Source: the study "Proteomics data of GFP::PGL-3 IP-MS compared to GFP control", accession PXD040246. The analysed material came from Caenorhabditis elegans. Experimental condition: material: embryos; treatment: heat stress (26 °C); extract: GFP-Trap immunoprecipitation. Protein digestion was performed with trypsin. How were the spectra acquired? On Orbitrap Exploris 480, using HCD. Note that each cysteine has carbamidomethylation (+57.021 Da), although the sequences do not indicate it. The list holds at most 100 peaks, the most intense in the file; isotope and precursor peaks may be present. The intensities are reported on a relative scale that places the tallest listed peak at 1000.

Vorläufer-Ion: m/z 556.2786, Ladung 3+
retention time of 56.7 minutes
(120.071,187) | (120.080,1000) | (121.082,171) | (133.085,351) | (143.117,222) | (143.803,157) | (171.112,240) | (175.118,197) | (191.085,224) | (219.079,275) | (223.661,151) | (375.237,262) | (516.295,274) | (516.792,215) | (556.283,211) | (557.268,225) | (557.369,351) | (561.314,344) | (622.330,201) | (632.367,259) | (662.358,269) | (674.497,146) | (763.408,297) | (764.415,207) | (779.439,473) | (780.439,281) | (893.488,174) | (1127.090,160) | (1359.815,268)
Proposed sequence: AVCSPLFETTWLSR - highly likely
Modified residues: only the fixed ones
Elemental formula: C75H115N19O22S
Error: -2.7 ppm
Explained intensity: 41%
Cleavages seen: 6 of 13
Organism: Caenorhabditis elegans
Order not fixed by the main ion series: A1-V2, C3-E8, L12-S13
Peak annotations: Imm-F = 120.08 | Imm-F M+1 = 121.08 | a2 = 143.12 | b2 = 171.11 | y1 = 175.12 | y3 = 375.24 | y4 = 561.31 | y5 = 662.36 | y6 = 763.41 | y6 M+1 = 764.42